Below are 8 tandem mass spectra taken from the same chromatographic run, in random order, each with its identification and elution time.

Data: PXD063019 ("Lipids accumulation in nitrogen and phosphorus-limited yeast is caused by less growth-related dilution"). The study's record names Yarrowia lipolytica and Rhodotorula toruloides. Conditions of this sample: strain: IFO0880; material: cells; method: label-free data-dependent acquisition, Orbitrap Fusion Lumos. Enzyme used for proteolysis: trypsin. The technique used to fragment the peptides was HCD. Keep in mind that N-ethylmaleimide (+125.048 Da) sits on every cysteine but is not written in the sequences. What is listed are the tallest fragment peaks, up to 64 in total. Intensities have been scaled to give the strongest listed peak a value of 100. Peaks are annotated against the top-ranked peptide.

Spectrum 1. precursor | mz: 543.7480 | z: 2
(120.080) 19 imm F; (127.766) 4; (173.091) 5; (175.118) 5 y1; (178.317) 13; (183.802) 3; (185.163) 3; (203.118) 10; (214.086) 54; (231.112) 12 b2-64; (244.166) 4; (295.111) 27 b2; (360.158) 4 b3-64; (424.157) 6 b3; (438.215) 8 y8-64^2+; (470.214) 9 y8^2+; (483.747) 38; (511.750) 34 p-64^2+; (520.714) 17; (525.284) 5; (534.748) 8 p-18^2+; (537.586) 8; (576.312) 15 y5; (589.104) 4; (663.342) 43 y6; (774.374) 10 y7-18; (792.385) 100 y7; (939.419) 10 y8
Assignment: FM(ox)ESSSVQR
Probability: 99%
Recorded at 18.5 min

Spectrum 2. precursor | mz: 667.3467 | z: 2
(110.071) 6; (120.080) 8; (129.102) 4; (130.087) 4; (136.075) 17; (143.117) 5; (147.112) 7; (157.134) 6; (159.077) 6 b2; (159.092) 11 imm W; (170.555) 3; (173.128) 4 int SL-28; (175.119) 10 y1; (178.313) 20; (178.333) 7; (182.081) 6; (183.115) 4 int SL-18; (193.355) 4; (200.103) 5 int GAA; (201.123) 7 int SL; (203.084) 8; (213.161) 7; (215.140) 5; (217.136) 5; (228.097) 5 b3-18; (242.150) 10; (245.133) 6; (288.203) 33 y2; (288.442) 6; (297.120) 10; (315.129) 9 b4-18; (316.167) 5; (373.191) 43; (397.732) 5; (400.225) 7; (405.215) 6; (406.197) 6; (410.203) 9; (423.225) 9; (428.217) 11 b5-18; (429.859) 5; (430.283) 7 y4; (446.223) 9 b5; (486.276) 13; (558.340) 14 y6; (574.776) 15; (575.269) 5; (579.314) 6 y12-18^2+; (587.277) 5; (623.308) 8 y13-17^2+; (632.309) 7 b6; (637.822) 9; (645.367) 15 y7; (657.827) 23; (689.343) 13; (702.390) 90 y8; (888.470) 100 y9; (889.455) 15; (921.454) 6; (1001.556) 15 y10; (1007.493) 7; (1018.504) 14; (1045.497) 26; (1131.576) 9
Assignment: ASSSLWGSGAAALR
Probability: 99%
Recorded at 58.1 min

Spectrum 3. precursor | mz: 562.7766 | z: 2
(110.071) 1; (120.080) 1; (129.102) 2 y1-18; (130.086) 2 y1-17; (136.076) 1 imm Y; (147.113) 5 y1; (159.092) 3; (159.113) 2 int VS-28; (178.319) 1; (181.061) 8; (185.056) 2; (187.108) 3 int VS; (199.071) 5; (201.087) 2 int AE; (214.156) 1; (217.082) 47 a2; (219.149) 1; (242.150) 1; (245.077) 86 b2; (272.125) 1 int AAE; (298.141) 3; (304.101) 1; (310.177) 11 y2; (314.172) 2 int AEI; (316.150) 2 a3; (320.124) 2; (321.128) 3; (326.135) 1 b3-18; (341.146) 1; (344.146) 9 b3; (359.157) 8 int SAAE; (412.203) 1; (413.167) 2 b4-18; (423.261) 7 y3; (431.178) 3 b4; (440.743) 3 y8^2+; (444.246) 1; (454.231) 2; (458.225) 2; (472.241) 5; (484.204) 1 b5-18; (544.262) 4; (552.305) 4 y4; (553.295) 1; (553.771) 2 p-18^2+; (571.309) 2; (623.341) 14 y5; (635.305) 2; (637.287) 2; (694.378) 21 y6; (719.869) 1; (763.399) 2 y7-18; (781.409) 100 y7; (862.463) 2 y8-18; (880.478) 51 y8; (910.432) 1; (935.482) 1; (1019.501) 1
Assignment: DEVSAAEIYK
Probability: 99%
Recorded at 42.2 min

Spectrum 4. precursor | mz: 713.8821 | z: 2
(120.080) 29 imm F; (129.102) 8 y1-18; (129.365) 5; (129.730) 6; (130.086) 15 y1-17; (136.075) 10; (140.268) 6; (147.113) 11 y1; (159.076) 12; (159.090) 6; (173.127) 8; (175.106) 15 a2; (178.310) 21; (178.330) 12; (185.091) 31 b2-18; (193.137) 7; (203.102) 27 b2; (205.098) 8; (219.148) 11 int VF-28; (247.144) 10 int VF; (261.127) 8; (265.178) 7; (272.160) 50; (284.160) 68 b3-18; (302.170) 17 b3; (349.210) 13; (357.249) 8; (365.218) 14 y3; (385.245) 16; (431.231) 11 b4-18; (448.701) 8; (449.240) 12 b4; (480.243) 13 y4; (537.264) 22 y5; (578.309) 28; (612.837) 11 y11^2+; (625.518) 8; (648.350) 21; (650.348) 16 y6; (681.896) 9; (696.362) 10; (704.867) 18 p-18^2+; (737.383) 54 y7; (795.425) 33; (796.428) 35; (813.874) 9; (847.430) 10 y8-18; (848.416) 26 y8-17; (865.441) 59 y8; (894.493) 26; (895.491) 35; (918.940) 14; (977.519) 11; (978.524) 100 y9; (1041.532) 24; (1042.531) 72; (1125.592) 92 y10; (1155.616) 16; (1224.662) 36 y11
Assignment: TTVFLQSLGDFAK
Probability: 99%
Recorded at 80.9 min

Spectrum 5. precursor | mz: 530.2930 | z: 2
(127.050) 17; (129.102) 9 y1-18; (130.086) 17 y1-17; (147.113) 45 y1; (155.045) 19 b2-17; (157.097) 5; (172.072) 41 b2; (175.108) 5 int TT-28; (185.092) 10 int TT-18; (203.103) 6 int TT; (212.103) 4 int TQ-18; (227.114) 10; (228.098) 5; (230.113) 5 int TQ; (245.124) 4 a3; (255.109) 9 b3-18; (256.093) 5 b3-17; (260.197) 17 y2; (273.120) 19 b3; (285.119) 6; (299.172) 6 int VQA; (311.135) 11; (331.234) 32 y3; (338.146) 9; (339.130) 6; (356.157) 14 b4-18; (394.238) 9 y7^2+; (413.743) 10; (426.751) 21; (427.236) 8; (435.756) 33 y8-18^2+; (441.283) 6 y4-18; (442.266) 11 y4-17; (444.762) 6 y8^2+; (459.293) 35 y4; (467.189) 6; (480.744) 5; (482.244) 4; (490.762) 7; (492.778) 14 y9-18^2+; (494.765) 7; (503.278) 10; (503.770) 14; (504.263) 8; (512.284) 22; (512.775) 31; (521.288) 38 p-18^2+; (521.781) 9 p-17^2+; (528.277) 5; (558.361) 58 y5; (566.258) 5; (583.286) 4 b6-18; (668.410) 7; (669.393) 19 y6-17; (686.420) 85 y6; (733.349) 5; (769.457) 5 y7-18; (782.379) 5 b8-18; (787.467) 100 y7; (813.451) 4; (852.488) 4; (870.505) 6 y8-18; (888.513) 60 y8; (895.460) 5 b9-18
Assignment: GNTTQVQAIK
Probability: 99%
Recorded at 22.8 min

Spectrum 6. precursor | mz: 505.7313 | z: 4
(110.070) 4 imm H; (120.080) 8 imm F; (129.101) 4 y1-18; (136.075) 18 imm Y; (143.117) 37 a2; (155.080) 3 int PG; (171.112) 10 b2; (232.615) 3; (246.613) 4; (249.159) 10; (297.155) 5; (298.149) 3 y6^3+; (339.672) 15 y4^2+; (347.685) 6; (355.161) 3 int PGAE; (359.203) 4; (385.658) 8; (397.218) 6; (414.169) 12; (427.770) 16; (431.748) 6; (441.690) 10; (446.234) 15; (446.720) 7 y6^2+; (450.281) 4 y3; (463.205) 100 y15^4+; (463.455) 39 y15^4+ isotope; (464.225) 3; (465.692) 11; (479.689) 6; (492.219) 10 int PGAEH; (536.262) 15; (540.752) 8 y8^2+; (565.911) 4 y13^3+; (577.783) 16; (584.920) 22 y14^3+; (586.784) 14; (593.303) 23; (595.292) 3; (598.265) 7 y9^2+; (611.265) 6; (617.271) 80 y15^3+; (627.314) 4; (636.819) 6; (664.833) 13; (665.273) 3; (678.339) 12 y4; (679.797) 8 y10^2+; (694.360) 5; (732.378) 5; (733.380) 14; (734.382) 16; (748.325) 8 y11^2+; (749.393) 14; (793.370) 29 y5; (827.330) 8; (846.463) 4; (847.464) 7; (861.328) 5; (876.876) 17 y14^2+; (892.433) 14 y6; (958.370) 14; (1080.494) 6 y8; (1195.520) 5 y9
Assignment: AVPGAEHYDGMVDCFRK
Probability: 99%
Recorded at 56.4 min

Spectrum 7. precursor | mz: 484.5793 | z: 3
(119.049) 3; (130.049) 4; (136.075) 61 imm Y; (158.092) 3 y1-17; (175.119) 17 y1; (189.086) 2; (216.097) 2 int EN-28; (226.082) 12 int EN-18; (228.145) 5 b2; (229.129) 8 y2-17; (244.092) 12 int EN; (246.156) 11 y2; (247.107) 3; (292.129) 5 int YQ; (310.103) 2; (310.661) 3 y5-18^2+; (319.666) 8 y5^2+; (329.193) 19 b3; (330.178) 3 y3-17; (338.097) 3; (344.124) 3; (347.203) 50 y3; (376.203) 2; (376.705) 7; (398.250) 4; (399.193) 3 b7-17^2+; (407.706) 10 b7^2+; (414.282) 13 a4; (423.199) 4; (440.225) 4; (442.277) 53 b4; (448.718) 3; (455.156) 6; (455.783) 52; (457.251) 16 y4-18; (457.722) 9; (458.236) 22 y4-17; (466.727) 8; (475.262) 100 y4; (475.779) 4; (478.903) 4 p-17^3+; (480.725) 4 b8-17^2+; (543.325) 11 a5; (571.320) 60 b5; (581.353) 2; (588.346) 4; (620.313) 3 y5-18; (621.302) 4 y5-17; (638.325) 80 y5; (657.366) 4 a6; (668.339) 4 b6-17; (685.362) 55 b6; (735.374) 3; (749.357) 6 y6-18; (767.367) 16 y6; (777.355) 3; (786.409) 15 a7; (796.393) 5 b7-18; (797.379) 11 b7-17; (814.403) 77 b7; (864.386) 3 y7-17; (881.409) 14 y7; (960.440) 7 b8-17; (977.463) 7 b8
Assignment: RATIENEYQTAR
Probability: 99%
Recorded at 22.6 min

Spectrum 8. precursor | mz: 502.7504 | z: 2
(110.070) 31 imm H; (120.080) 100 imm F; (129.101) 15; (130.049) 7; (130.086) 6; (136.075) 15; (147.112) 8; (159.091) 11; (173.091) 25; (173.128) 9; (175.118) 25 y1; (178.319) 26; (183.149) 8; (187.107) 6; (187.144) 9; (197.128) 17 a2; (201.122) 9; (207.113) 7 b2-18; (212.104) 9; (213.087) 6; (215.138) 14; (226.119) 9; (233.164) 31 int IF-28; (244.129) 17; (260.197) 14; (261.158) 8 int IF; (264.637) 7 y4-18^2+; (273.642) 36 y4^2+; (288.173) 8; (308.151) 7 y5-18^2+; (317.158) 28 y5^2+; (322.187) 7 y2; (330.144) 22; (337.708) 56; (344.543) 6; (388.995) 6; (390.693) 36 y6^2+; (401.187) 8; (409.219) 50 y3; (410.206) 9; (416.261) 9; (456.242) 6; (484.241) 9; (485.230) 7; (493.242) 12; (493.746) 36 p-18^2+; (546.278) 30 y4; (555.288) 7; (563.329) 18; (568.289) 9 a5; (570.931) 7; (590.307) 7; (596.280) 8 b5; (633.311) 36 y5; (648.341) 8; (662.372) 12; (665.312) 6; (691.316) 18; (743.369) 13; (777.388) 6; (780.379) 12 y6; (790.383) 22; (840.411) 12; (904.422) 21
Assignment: (pyro)-QIFSHSFR
Probability: 99%
Recorded at 54.9 min